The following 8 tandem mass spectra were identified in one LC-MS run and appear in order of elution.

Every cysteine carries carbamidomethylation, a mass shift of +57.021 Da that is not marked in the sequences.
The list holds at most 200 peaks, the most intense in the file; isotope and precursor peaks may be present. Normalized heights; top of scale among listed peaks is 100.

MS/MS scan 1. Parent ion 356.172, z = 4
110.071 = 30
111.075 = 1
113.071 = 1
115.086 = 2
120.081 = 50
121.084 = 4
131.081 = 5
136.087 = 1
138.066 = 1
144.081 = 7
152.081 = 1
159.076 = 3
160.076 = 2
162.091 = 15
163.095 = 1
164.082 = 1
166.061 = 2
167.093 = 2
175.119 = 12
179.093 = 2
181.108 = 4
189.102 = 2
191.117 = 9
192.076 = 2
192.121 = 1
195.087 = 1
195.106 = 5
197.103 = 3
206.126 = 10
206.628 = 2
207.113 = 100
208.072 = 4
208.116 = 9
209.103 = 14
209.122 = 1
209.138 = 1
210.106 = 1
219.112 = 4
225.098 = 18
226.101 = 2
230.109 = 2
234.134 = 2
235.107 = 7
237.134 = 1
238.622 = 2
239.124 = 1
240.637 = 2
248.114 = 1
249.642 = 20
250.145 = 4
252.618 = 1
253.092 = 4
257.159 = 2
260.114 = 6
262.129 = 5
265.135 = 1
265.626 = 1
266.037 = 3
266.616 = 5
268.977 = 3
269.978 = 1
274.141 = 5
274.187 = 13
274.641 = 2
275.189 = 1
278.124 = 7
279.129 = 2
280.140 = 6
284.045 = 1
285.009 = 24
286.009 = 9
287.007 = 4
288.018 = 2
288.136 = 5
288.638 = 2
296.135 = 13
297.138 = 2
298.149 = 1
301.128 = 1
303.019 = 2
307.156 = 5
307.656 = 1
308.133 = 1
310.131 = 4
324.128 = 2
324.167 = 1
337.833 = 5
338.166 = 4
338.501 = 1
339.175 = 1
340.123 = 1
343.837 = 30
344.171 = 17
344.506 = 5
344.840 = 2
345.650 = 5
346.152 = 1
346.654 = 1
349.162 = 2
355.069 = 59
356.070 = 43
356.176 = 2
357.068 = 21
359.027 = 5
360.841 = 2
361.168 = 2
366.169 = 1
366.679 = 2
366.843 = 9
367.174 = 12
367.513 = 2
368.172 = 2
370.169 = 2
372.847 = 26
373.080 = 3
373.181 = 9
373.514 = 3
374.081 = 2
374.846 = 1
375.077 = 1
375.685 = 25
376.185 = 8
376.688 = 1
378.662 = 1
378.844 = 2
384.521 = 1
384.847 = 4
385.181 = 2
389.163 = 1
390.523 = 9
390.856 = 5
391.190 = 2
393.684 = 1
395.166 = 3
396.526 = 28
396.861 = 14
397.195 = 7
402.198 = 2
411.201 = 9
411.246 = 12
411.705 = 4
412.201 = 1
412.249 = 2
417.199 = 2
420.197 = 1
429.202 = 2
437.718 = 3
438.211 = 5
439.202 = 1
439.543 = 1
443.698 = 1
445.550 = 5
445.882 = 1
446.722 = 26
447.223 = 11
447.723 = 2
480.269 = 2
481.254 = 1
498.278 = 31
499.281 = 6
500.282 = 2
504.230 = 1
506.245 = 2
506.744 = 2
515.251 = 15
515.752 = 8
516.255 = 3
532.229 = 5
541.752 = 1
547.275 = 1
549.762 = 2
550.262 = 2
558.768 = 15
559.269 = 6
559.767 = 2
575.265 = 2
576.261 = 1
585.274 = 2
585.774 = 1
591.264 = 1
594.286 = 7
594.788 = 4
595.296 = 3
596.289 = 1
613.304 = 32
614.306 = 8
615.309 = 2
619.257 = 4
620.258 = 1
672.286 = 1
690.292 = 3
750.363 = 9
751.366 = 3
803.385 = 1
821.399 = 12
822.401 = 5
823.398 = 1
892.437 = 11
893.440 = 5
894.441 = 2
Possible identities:
* SFASHAAHDSHVR (confidence 99%)
Modified residues: none
Calculated monoisotopic mass: 1420.6596 Da
Matched peaks: 207.113 (a2+) | 120.081 (imm F) | 613.304 (y5+) | 498.278 (y4+) | 343.837 (y9+++) | 110.071 (imm H) | 396.526 (y11+++) | 372.847 (y10+++) | 446.722 (y8++) | 375.685 (y6++) | 249.642 (y4++) | 225.098 (internal-SH) | 344.171 (y9+++ 13C) | 515.251 (y9++) | 558.768 (y10++) | 209.103 (internal-HA) | 396.861 (y11+++ 13C) | 296.135 (internal-ASH) | 274.187 (y2+) | 367.174 (y6-NH3++) | 821.399 (y7+) | 411.246 (y3+) | 175.119 (y1+) | 447.223 (y8++ 13C) | 892.437 (y8+) | 206.126 (y3++) | 750.363 (y6+) | 373.181 (y10+++ 13C) | 411.201 (y7++) | 191.117 (internal-FA-CO) | 208.116 (a2+ 13C) | 614.306 (y5+ 13C) | 515.752 (y9++ 13C) | 376.185 (y6++ 13C) | 594.286 (y11++) | 235.107 (b2+) | 278.124 (internal-ASH-H2O) | 397.195 (y11+++ 13C2) | 499.281 (y4+ 13C) | 559.269 (y10++ 13C) | 280.140 (internal-HAA) | 445.550 (y12+++) | 344.506 (y9+++ 13C2) | 822.401 (y7+ 13C) | 438.211 (y8-NH3++) | 893.440 (y8+ 13C) | 307.156 (y5++) | 288.136 (b3-H2O+) | 131.081 (internal-AS-CO) | 181.108 (internal-HA-CO) | 250.145 (y4++ 13C) | 411.705 (y7++ 13C) | 253.092 (internal-HD) | 594.788 (y11++ 13C) | 219.112 (internal-FA) | 121.084 (imm F 13C) | 197.103 (internal-SH-CO) | 159.076 (internal-AS) | 751.366 (y6+ 13C) | 373.514 (y10+++ 13C2) | 437.718 (y8-H2O++) | 395.166 (internal-AAHD) | 595.296 (y11++ 13C2) | 516.255 (y9++ 13C2) | 559.767 (y10++ 13C2) | 480.269 (y4-H2O+) | 206.628 (y3++ 13C) | 344.840 (y9+++ 13C3) | 324.128 (internal-AHD) | 366.679 (y6-H2O++) | 506.245 (y9-H2O++) | 297.138 (internal-ASH 13C) | 447.723 (y8++ 13C2) | 500.282 (y4+ 13C2) | 549.762 (y10-H2O++) | 550.262 (y10-H2O++ 13C) | 894.441 (y8+ 13C2) | 615.309 (y5+ 13C2) | 240.637 (y4-H2O++) | 226.101 (internal-SH 13C) | 412.249 (y3+ 13C) | 402.198 (y7-H2O++) | 257.159 (y2-NH3+) | 417.199 (internal-HAAH) | 506.744 (y9-H2O++ 13C) | 279.129 (internal-ASH-H2O 13C) | 376.688 (y6++ 13C2) | 823.398 (y7+ 13C2) | 481.254 (y4-NH3+) | 210.106 (internal-HA 13C) | 340.123 (internal-HDS) | 307.656 (y5++ 13C) | 324.167 (internal-SHV) | 445.882 (y12+++ 13C) | 275.189 (y2+ 13C) | 209.138 (internal-HV-CO) | 192.121 (internal-FA-CO 13C) | 803.385 (y7-H2O+) | 237.134 (internal-HV) | 209.122 (a2+ 13C2) | 298.149 (y8+++) | 111.075 (imm H 13C)

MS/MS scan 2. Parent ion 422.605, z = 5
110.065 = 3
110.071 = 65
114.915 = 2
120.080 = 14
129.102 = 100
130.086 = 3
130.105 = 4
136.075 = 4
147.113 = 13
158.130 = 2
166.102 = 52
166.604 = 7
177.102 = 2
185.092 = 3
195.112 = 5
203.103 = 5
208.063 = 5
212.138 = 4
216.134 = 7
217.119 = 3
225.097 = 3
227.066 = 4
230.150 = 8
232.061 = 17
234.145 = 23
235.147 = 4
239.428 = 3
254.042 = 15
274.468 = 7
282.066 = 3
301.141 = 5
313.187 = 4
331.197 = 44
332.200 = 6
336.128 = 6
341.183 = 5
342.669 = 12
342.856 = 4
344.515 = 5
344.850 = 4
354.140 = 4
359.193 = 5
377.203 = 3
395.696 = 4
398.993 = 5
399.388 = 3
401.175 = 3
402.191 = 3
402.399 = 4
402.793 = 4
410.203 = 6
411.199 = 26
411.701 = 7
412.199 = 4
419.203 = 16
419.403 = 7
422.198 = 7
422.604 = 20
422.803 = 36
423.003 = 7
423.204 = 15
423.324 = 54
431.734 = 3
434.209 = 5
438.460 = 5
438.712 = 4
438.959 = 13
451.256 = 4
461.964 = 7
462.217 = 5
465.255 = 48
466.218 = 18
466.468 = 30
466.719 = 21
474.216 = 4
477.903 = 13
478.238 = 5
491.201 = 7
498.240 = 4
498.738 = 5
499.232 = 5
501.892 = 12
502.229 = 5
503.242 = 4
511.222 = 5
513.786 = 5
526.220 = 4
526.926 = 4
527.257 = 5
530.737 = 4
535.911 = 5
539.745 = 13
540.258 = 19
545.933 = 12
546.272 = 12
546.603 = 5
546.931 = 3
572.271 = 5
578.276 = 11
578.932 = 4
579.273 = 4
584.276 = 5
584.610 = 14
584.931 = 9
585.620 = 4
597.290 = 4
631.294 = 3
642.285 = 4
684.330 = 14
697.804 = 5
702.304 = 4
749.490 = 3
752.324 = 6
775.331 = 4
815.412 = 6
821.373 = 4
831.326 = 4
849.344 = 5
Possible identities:
* TKEN[+0.9840]GFDREPLHSEHPSK (confidence 99%)
Modified residues: deamidation on N4
Calculated monoisotopic mass: 2107.9923 Da
Matched peaks: 129.102 (y1-H2O+) | 110.071 (imm H) | 166.102 (y3++) | 331.197 (y3+) | 422.803 (precursor^5 13C) | 411.199 (y7++) | 234.145 (y2+) | 422.604 (precursor^5) | 466.218 (b8-H2O++) | 419.203 (precursor-NH3^5) | 423.204 (precursor^5 13C3) | 684.330 (y6+) | 120.080 (imm F) | 477.903 (y12+++) | 539.745 (b9++) | 147.113 (y1+) | 342.669 (y6++) | 545.933 (y14+++) | 546.272 (y14+++ 13C) | 230.150 (b2+) | 166.604 (y3++ 13C) | 419.403 (precursor-NH3^5 13C) | 274.468 (y7+++) | 411.701 (y7++ 13C) | 423.003 (precursor^5 13C2) | 216.134 (y2-H2O+) | 491.201 (internal-HSEH) | 332.200 (y3+ 13C) | 336.128 (internal-HSE-H2O) | 584.276 (y15+++) | 344.515 (y9+++) | 546.603 (y14+++ 13C2) | 478.238 (y12+++ 13C) | 572.271 (y10-NH3++) | 359.193 (b3+) | 341.183 (b3-H2O+) | 527.257 (y13+++ 13C) | 212.138 (b2-H2O+) | 354.140 (internal-HSE) | 821.373 (b14++) | 235.147 (y2+ 13C) | 526.926 (y13+++) | 344.850 (y9+++ 13C) | 775.331 (b7-H2O+) | 130.105 (y1-H2O+ 13C) | 402.399 (y17^5) | 530.737 (b9-H2O++) | 412.199 (y7++ 13C2) | 313.187 (y3-H2O+) | 474.216 (b4+) | 402.191 (y7-H2O++) | 401.175 (internal-DRE) | 217.119 (y2-NH3+) | 225.097 (internal-HS) | 130.086 (y1-NH3+) | 185.092 (internal-PS)

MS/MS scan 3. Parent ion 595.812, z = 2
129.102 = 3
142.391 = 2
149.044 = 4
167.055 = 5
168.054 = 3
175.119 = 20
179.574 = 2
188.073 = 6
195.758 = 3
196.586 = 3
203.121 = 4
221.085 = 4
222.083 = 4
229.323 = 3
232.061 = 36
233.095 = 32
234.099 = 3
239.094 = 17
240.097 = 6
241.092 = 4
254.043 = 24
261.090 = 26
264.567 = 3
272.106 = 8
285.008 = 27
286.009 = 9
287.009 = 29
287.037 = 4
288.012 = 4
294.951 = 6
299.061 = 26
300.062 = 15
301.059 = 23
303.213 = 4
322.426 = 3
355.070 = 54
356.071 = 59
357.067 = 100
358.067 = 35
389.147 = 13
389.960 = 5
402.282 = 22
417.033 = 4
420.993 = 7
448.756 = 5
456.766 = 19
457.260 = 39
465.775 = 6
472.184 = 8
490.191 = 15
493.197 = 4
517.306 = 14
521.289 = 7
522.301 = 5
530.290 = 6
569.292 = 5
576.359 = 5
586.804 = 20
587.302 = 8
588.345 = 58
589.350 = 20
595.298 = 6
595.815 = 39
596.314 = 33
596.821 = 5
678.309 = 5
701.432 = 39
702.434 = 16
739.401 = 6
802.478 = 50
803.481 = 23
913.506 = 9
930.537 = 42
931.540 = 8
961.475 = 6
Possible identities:
* MEQTIADVKR (confidence 99%)
Modified residues: none
Calculated monoisotopic mass: 1189.6125 Da
Matched peaks: 588.345 (y5+) | 802.478 (y7+) | 930.537 (y8+) | 457.260 (y8-NH3++) | 701.432 (y6+) | 595.815 (precursor++) | 596.314 (precursor++ 13C) | 233.095 (a2+) | 261.090 (b2+) | 803.481 (y7+ 13C) | 402.282 (y3+) | 586.804 (precursor-H2O++) | 589.350 (y5+ 13C) | 175.119 (y1+) | 456.766 (y8-H2O++) | 702.434 (y6+ 13C) | 490.191 (b4+) | 517.306 (y4+) | 389.147 (b3+) | 913.506 (y8-NH3+) | 931.540 (y8+ 13C) | 472.184 (b4-H2O+) | 587.302 (precursor-H2O++ 13C) | 521.289 (y9-H2O++) | 530.290 (y9++) | 465.775 (y8++) | 596.821 (precursor++ 13C2) | 303.213 (y2+) | 234.099 (a2+ 13C)

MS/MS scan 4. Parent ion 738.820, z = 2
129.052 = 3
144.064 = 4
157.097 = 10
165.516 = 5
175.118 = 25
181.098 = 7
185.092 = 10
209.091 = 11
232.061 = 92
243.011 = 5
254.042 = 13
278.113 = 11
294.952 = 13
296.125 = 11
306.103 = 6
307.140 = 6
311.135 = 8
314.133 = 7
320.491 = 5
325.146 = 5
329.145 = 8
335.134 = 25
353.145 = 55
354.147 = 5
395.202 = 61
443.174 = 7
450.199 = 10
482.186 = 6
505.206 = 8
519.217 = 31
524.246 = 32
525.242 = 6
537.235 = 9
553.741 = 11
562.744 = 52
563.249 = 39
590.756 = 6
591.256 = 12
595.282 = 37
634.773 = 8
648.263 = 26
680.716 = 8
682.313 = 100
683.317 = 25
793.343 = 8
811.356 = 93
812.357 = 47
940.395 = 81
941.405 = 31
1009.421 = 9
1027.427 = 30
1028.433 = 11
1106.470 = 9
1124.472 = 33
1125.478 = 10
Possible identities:
* [-17.0265]-QPSGPSEESAEGYR (confidence 90%)
Modified residues: cyclisation to pyroglutamate on the N-terminus
Calculated monoisotopic mass: 1475.6165 Da
Matched peaks: 682.313 (y6+) | 811.356 (y7+) | 940.395 (y8+) | 395.202 (y3+) | 353.145 (b4+) | 562.744 (y10++) | 812.357 (y7+ 13C) | 563.249 (y10++ 13C) | 595.282 (y5+) | 1124.472 (y10+) | 524.246 (y4+) | 519.217 (b6-H2O+) | 941.405 (y8+ 13C) | 1027.427 (y9+) | 648.263 (b7-H2O+) | 683.317 (y6+ 13C) | 175.118 (y1+) | 335.134 (b4-H2O+) | 591.256 (y11++) | 553.741 (y10-H2O++) | 278.113 (b3-H2O+) | 209.091 (b2+) | 296.125 (b3+) | 1028.433 (y9+ 13C) | 185.092 (internal-PS) | 157.097 (internal-PS-CO) | 450.199 (b5+) | 1125.478 (y10+ 13C) | 537.235 (b6+) | 1106.470 (y10-H2O+) | 1009.421 (y9-H2O+) | 329.145 (internal-SGPS) | 793.343 (y7-H2O+) | 634.773 (y12++) | 505.206 (y9-H2O++) | 443.174 (internal-PSEE) | 181.098 (a2+) | 314.133 (internal-PSE) | 354.147 (b4+ 13C)

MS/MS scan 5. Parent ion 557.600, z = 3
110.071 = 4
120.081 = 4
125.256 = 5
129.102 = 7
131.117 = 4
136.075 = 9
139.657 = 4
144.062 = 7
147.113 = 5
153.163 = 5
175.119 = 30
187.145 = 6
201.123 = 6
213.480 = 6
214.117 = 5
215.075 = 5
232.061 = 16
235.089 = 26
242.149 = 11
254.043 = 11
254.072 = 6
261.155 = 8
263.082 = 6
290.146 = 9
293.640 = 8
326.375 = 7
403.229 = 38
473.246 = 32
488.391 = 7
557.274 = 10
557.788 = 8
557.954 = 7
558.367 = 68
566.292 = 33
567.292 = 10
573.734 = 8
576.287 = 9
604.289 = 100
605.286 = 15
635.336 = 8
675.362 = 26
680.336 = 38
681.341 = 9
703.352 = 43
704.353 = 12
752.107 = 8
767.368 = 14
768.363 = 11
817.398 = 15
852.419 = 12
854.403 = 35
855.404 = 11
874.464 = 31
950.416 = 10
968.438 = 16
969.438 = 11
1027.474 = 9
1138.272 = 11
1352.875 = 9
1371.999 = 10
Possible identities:
* RQSTMVNSSNYLDR (confidence 99%)
Modified residues: none
Calculated monoisotopic mass: 1669.7842 Da
Matched peaks: 604.289 (b5+) | 703.352 (b6+) | 403.229 (y3+) | 680.336 (y5+) | 854.403 (y7+) | 566.292 (y4+) | 473.246 (b4+) | 175.119 (y1+) | 675.362 (a6+) | 968.438 (y8+) | 817.398 (b7+) | 767.368 (y6+) | 704.353 (b6+ 13C) | 969.438 (y8+ 13C) | 855.404 (y7+ 13C) | 567.292 (y4+ 13C) | 576.287 (a5+) | 290.146 (y2+) | 681.341 (y5+ 13C) | 136.075 (imm Y) | 293.640 (b5-H2O++) | 214.117 (internal-VN)

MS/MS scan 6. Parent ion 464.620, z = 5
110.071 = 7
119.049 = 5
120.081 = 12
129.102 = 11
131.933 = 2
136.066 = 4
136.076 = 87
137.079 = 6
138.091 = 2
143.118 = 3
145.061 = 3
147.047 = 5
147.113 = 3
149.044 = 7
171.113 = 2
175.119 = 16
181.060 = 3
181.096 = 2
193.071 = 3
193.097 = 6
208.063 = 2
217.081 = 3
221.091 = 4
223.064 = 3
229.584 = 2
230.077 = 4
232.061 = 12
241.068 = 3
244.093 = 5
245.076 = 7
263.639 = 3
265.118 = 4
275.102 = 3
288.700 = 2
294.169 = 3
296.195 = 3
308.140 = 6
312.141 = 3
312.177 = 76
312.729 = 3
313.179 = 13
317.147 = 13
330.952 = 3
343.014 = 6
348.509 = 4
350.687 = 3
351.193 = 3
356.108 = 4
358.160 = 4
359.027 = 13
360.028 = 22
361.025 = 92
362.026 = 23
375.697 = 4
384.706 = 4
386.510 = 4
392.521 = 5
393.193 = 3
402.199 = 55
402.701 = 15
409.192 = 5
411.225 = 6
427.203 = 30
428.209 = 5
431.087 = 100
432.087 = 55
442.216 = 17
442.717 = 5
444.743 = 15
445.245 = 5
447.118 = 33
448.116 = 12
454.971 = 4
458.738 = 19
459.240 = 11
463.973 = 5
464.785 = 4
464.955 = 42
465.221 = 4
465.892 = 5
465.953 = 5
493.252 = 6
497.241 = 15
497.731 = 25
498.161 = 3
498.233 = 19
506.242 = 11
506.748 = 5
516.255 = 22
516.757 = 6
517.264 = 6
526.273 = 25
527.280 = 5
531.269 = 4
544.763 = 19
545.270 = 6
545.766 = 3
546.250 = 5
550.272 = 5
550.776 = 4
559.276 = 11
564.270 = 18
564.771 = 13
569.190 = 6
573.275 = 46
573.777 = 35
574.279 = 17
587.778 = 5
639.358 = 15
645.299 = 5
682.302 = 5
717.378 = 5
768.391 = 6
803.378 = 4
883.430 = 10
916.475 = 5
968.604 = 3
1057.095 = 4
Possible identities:
* DRHHSLGLN[+0.9840]GGYQDELVDHR (confidence 90%)
Modified residues: deamidation on N9
Calculated monoisotopic mass: 2318.0788 Da
Matched peaks: 136.076 (imm Y) | 312.177 (y2+) | 402.199 (b7++) | 573.275 (b11++) | 573.777 (b11++ 13C) | 427.203 (y3+) | 526.273 (y4+) | 497.731 (y8-NH3++) | 516.255 (b9++) | 544.763 (b10++) | 498.233 (y8-NH3++ 13C) | 458.738 (b8++) | 564.270 (b11-H2O++) | 442.216 (y7++) | 574.279 (b11++ 13C2) | 175.119 (y1+) | 402.701 (b7++ 13C) | 497.241 (y8-H2O++) | 639.358 (y5+) | 313.179 (y2+ 13C) | 564.771 (b11-H2O++ 13C) | 317.147 (b5++) | 506.242 (y8++) | 459.240 (b8++ 13C) | 883.430 (y7+) | 245.076 (internal-DE) | 110.071 (imm H) | 768.391 (y6+) | 137.079 (imm Y 13C) | 516.757 (b9++ 13C) | 193.097 (internal-GY-CO) | 308.140 (b5-H2O++) | 428.209 (y3+ 13C) | 527.280 (y4+ 13C) | 409.192 (b3+) | 587.778 (y9++) | 442.717 (y7++ 13C) | 916.475 (b8+) | 506.748 (y8++ 13C) | 244.093 (internal-QD) | 546.250 (b4+) | 358.160 (internal-DEL) | 375.697 (y6-H2O++) | 265.118 (b4-NH3++) | 384.706 (y6++) | 230.077 (internal-N[+0.9840]GG) | 803.378 (b7+) | 221.091 (internal-GY) | 217.081 (internal-DE-CO) | 294.169 (y2-H2O+) | 263.639 (y4++) | 393.193 (b7-H2O++) | 143.118 (internal-LG-CO) | 171.113 (internal-LG)

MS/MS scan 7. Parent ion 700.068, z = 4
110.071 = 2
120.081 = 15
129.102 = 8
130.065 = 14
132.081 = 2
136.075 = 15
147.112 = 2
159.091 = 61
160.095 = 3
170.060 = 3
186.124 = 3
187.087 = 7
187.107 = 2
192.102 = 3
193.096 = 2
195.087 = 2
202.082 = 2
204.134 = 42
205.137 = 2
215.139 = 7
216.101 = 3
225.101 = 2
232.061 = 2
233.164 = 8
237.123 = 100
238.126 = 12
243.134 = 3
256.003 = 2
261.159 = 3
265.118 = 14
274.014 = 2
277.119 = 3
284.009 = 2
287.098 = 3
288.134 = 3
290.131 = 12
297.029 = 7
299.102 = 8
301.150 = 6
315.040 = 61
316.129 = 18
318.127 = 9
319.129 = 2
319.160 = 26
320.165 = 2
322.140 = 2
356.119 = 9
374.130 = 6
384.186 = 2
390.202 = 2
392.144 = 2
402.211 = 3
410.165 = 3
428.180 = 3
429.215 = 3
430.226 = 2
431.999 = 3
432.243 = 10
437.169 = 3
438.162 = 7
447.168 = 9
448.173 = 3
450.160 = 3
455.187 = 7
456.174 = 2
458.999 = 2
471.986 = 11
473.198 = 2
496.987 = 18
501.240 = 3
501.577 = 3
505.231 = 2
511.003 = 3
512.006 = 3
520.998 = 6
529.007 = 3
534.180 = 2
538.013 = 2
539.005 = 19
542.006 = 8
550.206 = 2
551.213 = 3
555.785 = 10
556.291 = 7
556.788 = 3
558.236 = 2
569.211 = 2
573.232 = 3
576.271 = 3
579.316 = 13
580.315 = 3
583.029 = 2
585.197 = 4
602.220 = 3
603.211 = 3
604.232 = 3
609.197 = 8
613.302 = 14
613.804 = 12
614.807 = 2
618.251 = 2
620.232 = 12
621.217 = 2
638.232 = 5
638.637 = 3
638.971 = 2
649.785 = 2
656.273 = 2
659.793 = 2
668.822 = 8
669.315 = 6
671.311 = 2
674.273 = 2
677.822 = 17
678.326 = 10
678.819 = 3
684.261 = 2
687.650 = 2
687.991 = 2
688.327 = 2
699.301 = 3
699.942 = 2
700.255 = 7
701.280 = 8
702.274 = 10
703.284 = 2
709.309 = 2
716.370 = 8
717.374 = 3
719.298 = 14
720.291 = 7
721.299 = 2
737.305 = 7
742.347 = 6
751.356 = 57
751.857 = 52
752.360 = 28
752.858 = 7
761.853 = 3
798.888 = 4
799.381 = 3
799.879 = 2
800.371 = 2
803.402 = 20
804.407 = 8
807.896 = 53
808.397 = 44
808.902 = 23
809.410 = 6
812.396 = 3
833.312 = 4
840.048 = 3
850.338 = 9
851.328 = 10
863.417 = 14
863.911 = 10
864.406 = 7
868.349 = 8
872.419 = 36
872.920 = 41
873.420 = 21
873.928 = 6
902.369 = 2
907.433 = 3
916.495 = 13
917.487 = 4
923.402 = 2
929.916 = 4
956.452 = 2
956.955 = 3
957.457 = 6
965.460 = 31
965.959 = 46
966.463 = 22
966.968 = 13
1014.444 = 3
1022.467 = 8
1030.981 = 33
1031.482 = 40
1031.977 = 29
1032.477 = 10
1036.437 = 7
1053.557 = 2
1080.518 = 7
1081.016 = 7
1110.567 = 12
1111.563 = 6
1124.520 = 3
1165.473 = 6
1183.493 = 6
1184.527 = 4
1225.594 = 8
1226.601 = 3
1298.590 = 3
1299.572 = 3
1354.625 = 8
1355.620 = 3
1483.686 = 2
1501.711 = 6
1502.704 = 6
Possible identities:
* TYGDNSVMWEIFEDGHLSHFIDGK (confidence 99%)
Modified residues: none
Calculated monoisotopic mass: 2796.2490 Da
Matched peaks: 237.123 (a2+) | 159.091 (imm W) | 751.356 (y13++) | 807.896 (y14++) | 751.857 (y13++ 13C) | 965.959 (y16++ 13C) | 808.397 (y14++ 13C) | 204.134 (y2+) | 872.920 (y15++ 13C) | 1031.482 (y17++ 13C) | 872.419 (y15++) | 1030.981 (y17++) | 965.460 (y16++) | 1031.977 (y17++ 13C2) | 752.360 (y13++ 13C2) | 319.160 (y3+) | 808.902 (y14++ 13C2) | 966.463 (y16++ 13C2) | 873.420 (y15++ 13C2) | 803.402 (y7+) | 316.129 (internal-WE) | 677.822 (y12++) | 120.081 (imm F) | 136.075 (imm Y) | 863.417 (y15-H2O++) | 265.118 (b2+) | 613.302 (y11++) | 719.298 (b7-H2O+) | 966.968 (y16++ 13C3) | 916.495 (y8+) | 579.316 (y5+) | 1110.567 (y10+) | 620.232 (b6-H2O+) | 290.131 (internal-MW-CO) | 613.804 (y11++ 13C) | 238.126 (a2+ 13C) | 678.326 (y12++ 13C) | 851.328 (b8-NH3+) | 555.785 (y10++) | 1032.477 (y17++ 13C3) | 863.911 (y15-H2O++ 13C) | 432.243 (y4+) | 318.127 (internal-MW) | 447.168 (internal-MWE) | 850.338 (b8-H2O+) | 129.102 (y1-H2O+) | 1225.594 (y11+) | 233.164 (internal-IF-CO) | 668.822 (y12-H2O++) | 804.407 (y7+ 13C) | 868.349 (b8+) | 1354.625 (y12+) | 716.370 (y6+) | 1022.467 (y17-NH3++) | 1080.518 (y18++) | 720.291 (b7-NH3+) | 752.858 (y13++ 13C3) | 864.406 (y15-H2O++ 13C2) | 737.305 (b7+) | 556.291 (y10++ 13C) | 1081.016 (y18++ 13C) | 215.139 (internal-EI-CO) | 873.928 (y15++ 13C3) | 1502.704 (y13+ 13C) | 1111.563 (y10+ 13C) | 374.130 (internal-GDNS) | 742.347 (y13-H2O++) | 301.150 (y3-H2O+) | 669.315 (y12-NH3++) | 1501.711 (y13+) | 957.457 (y16-NH3++ 13C) | 809.410 (y14++ 13C3) | 1165.473 (b10-H2O+) | 638.232 (b6+) | 798.888 (y14-H2O++) | 429.215 (internal-WEI) | 717.374 (y6+ 13C) | 160.095 (imm W 13C) | 580.315 (y5+ 13C) | 448.173 (internal-MWE 13C) | 402.211 (y7++) | 277.119 (internal-FE) | 1226.601 (y11+ 13C) | 261.159 (internal-IF) | 243.134 (internal-EI) | 556.788 (y10++ 13C2) | 450.160 (internal-YGDN) | 501.240 (y13+++) | 501.577 (y13+++ 13C) | 437.169 (b4+) | 287.098 (internal-GDN) | 956.955 (y16-NH3++) | 551.213 (b5+) | 288.134 (internal-WE-CO) | 1355.620 (y12+ 13C) | 186.124 (y2-H2O+) | 1483.686 (y13-H2O+) | 1053.557 (y9+) | 392.144 (internal-FED) | 687.991 (y17+++ 13C) | 187.107 (y2-NH3+) | 721.299 (b7-NH3+ 13C) | 709.309 (a7+) | 320.165 (y3+ 13C) | 322.140 (b3+) | 195.087 (internal-GH) | 319.129 (internal-MW 13C) | 202.082 (internal-NS) | 688.327 (y17+++ 13C2) | 956.452 (y16-H2O++) | 687.650 (y17+++) | 534.180 (b5-NH3+) | 205.137 (y2+ 13C) | 621.217 (b6-NH3+) | 505.231 (internal-IFED) | 110.071 (imm H) | 390.202 (internal-EIF) | 147.112 (y1+)

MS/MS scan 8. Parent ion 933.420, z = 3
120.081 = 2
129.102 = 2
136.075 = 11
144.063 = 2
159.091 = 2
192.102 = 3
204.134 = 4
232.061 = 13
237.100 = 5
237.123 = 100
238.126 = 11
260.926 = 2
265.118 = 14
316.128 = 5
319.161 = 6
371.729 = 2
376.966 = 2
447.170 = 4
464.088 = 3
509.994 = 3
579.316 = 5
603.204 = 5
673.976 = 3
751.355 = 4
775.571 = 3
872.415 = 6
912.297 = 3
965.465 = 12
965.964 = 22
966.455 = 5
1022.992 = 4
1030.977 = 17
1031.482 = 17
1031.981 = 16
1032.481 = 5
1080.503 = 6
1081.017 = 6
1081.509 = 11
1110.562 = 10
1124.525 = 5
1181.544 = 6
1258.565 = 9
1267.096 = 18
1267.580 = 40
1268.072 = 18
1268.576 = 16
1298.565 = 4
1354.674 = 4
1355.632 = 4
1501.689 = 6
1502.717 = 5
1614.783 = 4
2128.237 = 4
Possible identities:
* TYGDN[+0.9840]SVMWEIFEDGHLSHFIDGK (confidence 99%)
Modified residues: deamidation on N5
Calculated monoisotopic mass: 2797.2330 Da
Matched peaks: 237.123 (a2+) | 1267.580 (y22++) | 965.964 (y16++ 13C) | 1268.072 (y22++ 13C) | 1031.482 (y17++ 13C) | 1030.977 (y17++) | 1031.981 (y17++ 13C2) | 1268.576 (y22++ 13C2) | 265.118 (b2+) | 965.465 (y16++) | 238.126 (a2+ 13C) | 136.075 (imm Y) | 1110.562 (y10+) | 1258.565 (y22-H2O++) | 319.161 (y3+) | 872.415 (y15++) | 1080.503 (y18++) | 1181.544 (y20++) | 1501.689 (y13+) | 579.316 (y5+) | 316.128 (internal-WE) | 1032.481 (y17++ 13C3) | 1614.783 (y14+) | 447.170 (internal-MWE) | 751.355 (y13++) | 204.134 (y2+) | 129.102 (y1-H2O+) | 120.081 (imm F) | 159.091 (imm W)

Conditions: The biological material was derived from Homo sapiens. The sample was digested using trypsin. Fragment ions were generated by HCD.